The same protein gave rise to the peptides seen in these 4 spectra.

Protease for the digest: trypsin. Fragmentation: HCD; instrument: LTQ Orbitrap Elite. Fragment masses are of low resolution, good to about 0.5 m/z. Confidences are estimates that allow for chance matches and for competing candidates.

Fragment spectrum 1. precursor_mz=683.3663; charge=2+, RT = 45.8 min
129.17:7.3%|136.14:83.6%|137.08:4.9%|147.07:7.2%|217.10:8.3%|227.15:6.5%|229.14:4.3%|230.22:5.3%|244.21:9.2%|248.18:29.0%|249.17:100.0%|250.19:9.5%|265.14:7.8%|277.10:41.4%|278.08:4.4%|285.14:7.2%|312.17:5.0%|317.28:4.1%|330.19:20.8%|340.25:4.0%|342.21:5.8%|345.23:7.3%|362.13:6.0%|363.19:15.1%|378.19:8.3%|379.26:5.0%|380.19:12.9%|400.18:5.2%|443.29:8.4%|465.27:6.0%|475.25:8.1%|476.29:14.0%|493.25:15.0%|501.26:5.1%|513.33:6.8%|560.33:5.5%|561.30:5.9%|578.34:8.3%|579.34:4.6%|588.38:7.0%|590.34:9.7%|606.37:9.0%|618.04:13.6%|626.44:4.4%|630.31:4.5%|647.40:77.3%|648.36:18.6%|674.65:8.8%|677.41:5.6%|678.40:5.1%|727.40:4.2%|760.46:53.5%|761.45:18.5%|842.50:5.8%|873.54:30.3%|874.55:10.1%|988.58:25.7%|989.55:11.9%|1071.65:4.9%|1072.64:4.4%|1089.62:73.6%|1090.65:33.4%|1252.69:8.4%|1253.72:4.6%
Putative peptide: LYTDLLGNLDTK (99%)
Fragment ions: {"129.17": "y1-H2O", "136.14": "Y immonium", "147.07": "y1", "230.22": "y2-H2O", "248.18": "y2", "249.17": "a2", "277.10": "b2", "345.23": "y3-H2O", "363.19": "y3", "378.19": "b3", "465.27": "a4", "475.25": "b4-H2O", "476.29": "y4", "493.25": "b4", "578.34": "a5", "588.38": "b5-H2O", "590.34": "y5", "606.37": "b5", "618.04": "y11-H2O++", "630.31": "y6-NH3", "647.40": "y6", "648.36": "y6 13C", "674.65": "precursor-H2O++", "760.46": "y7", "761.45": "y7 13C", "873.54": "y8", "874.55": "y8 13C", "988.58": "y9", "989.55": "y9 13C", "1071.65": "y10-H2O", "1089.62": "y10", "1090.65": "y10 13C", "1252.69": "y11", "1253.72": "y11 13C"}

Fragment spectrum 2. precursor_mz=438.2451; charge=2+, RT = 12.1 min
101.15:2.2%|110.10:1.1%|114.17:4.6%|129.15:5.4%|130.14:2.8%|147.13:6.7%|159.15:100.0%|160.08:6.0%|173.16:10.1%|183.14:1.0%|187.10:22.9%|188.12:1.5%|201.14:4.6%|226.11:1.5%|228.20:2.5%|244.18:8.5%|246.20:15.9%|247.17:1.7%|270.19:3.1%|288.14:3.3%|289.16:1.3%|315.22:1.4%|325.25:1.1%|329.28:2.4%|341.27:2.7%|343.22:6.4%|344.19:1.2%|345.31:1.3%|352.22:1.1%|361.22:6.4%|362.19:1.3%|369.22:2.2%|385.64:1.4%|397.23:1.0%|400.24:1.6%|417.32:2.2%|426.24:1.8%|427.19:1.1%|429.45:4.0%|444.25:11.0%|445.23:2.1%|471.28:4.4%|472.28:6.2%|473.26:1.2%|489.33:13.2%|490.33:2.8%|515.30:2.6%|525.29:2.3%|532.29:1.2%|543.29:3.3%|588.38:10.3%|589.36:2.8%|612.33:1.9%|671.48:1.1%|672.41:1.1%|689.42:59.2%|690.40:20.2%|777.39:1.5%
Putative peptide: SVTVQDVK (99%)
Fragment ions: {"129.15": "y1-H2O", "147.13": "y1", "159.15": "a2", "187.10": "b2", "228.20": "y2-H2O", "246.20": "y2", "270.19": "b3-H2O", "288.14": "b3", "343.22": "y3-H2O", "361.22": "y3", "362.19": "y3 13C", "369.22": "b4-H2O", "429.45": "precursor-H2O++", "471.28": "y4-H2O", "472.28": "y4-NH3", "473.26": "y4-NH3 13C", "489.33": "y4", "490.33": "y4 13C", "515.30": "b5", "588.38": "y5", "589.36": "y5 13C", "689.42": "y6", "690.40": "y6 13C"}

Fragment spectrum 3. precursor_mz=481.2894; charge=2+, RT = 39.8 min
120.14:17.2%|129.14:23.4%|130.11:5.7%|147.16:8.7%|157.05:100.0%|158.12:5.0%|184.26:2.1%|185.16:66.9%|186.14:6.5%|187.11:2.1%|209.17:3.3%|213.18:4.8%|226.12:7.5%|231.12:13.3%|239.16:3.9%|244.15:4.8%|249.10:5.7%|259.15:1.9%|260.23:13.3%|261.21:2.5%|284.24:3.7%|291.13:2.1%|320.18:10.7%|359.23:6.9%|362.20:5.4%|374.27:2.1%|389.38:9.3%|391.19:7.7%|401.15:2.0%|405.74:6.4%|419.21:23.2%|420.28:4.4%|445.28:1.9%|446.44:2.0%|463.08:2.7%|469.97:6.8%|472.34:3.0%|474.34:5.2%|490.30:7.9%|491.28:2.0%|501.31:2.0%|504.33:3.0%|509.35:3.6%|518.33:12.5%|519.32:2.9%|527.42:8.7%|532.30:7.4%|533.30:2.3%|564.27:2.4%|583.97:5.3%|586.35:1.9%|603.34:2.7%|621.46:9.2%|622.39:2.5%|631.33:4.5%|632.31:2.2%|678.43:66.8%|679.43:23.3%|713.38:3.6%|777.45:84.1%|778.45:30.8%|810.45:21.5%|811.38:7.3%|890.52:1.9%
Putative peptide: ALVGFDVIK (99%)
Fragment ions: {"120.14": "F immonium", "129.14": "y1-H2O", "147.16": "y1", "157.05": "a2", "185.16": "b2", "260.23": "y2", "284.24": "b3", "359.23": "y3", "389.38": "y7++", "472.34": "precursor-H2O++", "474.34": "y4", "621.46": "y5", "622.39": "y5 13C", "678.43": "y6", "679.43": "y6 13C", "777.45": "y7", "778.45": "y7 13C", "890.52": "y8"}

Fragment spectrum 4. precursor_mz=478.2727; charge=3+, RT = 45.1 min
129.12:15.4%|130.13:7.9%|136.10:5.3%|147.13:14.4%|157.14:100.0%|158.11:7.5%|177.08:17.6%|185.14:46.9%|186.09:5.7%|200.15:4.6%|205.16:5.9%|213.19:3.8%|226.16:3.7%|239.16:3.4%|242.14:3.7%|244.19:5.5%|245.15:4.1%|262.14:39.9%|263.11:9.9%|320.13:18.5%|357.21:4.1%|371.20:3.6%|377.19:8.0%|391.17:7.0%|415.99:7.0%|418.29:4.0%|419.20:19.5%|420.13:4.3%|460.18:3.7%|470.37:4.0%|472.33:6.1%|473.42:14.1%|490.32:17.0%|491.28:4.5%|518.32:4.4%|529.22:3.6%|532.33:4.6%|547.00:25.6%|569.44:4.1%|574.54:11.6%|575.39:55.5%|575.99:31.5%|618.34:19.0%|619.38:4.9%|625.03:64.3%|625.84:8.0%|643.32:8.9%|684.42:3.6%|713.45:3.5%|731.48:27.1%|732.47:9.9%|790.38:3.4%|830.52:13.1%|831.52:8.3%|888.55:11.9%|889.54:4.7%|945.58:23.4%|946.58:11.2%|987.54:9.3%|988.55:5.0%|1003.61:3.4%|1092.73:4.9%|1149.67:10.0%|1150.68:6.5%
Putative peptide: ALVGFDVIKLDDK (99%)
Fragment ions: {"129.12": "y1-H2O", "147.13": "y1", "157.14": "a2", "185.14": "b2", "244.19": "y2-H2O", "262.14": "y2", "357.21": "y6-H2O++", "377.19": "y3", "415.99": "y7++", "470.37": "b5-H2O", "473.42": "y8++", "490.32": "y4", "491.28": "y4 13C", "547.00": "y9++", "575.39": "y10++", "618.34": "y5", "619.38": "y5 13C", "625.03": "y11++", "684.42": "b7-H2O", "713.45": "y6-H2O", "731.48": "y6", "732.47": "y6 13C", "830.52": "y7", "831.52": "y7 13C", "945.58": "y8", "946.58": "y8 13C", "1092.73": "y9", "1149.67": "y10", "1150.68": "y10 13C"}

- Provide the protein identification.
  Peptidase M16 domain protein (Ccel_2447, B8I611, Ruminiclostridium cellulolyticum).

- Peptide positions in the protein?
  LYTDLLGNLDTK (609-620), SVTVQDVK (958-965), ALVGFDVIK (1097-1105), ALVGFDVIKLDDK (1097-1109).

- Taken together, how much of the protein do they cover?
  Sequence coverage is 3% (33 of 1137 residues).